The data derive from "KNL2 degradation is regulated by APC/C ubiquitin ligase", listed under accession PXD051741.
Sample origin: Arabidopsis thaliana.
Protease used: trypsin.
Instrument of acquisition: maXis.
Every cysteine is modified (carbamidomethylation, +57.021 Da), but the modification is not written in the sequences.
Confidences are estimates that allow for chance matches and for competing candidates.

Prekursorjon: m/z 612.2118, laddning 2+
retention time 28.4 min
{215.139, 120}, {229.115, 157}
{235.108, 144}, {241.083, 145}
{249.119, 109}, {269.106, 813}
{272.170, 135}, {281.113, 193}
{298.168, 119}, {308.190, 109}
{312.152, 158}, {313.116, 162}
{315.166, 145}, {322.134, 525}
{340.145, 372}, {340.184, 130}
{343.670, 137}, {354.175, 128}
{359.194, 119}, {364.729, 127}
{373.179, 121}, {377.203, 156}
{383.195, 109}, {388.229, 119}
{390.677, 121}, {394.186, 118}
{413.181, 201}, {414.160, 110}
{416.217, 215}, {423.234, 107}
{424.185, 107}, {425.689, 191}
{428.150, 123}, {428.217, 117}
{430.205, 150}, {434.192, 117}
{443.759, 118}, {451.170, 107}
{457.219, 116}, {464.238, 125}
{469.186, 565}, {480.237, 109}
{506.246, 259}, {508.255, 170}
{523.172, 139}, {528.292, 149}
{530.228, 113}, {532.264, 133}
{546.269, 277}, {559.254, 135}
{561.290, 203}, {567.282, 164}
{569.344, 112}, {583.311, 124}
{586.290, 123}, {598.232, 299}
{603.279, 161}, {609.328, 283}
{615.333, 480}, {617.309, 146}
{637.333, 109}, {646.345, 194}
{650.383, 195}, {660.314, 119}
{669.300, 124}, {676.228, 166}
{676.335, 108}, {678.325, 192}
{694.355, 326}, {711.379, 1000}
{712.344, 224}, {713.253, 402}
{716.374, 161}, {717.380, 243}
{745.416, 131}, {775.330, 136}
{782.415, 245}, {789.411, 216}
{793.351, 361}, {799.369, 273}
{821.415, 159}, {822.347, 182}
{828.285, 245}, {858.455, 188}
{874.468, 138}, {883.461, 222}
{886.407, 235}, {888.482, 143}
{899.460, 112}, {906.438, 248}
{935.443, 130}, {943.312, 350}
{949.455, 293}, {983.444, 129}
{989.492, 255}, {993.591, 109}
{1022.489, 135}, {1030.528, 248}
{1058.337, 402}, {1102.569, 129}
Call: HMAEEDDDDF - secure
Modified residues: none
Precursor mass error: +0.5 ppm
Intensity explained: 22%
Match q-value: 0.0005
Stretches of unproven order: H1-M2
Marked peaks: {"269.106": "b(2)", "281.113": "y(2)", "312.152": "a(3)", "322.134": "b(3)-H2O", "340.145": "b(3)", "451.170": "b(4)-H2O", "469.186": "b(4)", "598.232": "b(5)", "713.253": "b(6)", "828.285": "b(7)", "943.312": "b(8)", "1058.337": "b(9)"}